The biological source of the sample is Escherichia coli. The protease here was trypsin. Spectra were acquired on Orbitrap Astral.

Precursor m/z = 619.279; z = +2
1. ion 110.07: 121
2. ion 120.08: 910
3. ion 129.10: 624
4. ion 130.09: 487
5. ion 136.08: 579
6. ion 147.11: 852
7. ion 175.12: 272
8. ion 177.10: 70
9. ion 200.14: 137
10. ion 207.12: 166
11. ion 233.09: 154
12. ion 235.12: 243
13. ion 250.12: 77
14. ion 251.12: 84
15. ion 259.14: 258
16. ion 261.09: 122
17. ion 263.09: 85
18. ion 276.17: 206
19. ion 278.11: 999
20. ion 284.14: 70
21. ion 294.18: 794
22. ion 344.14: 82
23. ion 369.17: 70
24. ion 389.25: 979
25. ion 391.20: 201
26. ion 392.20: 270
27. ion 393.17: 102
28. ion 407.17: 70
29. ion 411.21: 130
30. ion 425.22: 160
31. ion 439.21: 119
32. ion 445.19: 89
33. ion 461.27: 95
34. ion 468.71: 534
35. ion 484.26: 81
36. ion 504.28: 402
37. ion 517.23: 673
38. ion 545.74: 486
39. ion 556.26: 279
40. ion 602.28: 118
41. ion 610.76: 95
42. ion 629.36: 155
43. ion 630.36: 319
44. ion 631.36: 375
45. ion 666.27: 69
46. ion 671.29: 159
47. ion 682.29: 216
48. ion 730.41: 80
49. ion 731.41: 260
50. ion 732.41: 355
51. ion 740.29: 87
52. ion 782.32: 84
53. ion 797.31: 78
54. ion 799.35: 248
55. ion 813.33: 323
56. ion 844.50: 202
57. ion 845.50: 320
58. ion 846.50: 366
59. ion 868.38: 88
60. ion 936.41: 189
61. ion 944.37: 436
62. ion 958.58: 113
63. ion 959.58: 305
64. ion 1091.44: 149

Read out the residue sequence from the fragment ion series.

The precursor at m/z 619.279, charge 2+, has a neutral mass of 1236.543 Da.

Here is the y series, read from the C-terminus and starting from water plus a proton (19.018):
y1 147.11: +128.09 = K
y2 294.18: +147.07 = F
y3 425.22: +131.04 = M
y4 556.26: +131.04 = M
y5 671.29: +115.03 = D
y6 799.35: +128.06 = Q
y7 936.41: +137.06 = H
The gap from the last y ion to the whole peptide (MH+) is 301.14, which corresponds to a gap, left open

b series, reading in from the N-terminus, initial value a proton (1.007):
b ion 439.21: +438.20 = a gap, left open
b ion 682.29: +243.08 = a gap that fits D + Q, or E + N (order open)
b ion 813.33: +131.04 = M
b ion 944.37: +131.04 = M
b ion 1091.44: +147.07 = F
Step from the last b ion to MH+ less water: 128.10 = K

Partial sequence: [301.14]HQDMMFK.

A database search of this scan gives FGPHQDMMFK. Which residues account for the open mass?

301.14 Da is FGP, whose residues add up to 301.143.
Peptide mass: 1236.542 Da (calculated).

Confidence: high, 99%
Peak assignments:
147.11: y1
294.18: y2
425.22: y3
556.26: y4
671.29: y5
799.35: y6
936.41: y7
468.71: y7²⁺
517.23: y8²⁺
545.74: y9²⁺
439.21: b4
284.14: b5²⁺
682.29: b6
813.33: b7
407.17: b7²⁺
944.37: b8
1091.44: b9
129.10: y1-H2O
130.09: y1-NH3
276.17: y2-H2O
782.32: y6-NH3
177.10: a2
411.21: a4
610.76: precursor-NH3²⁺
207.12: internal PH-CO
235.12: internal PH
263.09: internal MM
740.29: internal PHQDMM
110.07: Imm-H
120.08: Imm-F